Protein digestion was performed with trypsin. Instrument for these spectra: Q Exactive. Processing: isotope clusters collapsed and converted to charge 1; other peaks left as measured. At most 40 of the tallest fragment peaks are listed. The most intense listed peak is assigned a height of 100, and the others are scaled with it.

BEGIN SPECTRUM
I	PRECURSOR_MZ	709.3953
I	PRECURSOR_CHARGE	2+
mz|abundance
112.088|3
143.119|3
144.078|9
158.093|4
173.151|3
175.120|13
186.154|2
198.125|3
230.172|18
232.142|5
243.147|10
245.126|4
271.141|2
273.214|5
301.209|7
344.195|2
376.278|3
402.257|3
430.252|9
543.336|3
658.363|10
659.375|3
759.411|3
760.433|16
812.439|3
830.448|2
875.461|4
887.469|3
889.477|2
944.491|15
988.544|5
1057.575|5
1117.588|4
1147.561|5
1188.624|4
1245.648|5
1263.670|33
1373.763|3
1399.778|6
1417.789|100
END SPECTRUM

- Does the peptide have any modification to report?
  Yes. Present: a TMT 6/10/11-plex tag on the N-terminus.

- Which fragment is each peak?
  * 175.120 = y1 +R
* 760.433 = y8
* 875.461 = y9 +D
* 988.544 = y10 +I
* 1117.588 = y11 +E
* 301.209 = b1 +[TMT6plex]-A
* 430.252 = b2 +E
* 543.336 = b3 +I
* 658.363 = b4 +D
* 759.411 = b5 +T
* 830.448 = b6 +A
* 887.469 = b7 +G
* 944.491 = b8 +G
* 1057.575 = b9 +I
* 158.093 = y1-17
* 245.126 = y2-17
* 344.195 = y3-17
* 812.439 = b6-18
* 273.214 = a1
* 402.257 = a2
* 1417.789 = precursor
* 112.088 = Imm-R-17
* 230.172 = cleaved tag

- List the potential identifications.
  [TMT6plex]-AEIDTAGGIVSR [0.99]

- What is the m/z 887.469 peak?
  The peak at m/z 887.469 is the ion b7, which here means the first 7 residues (AEIDTAG), charge 1+.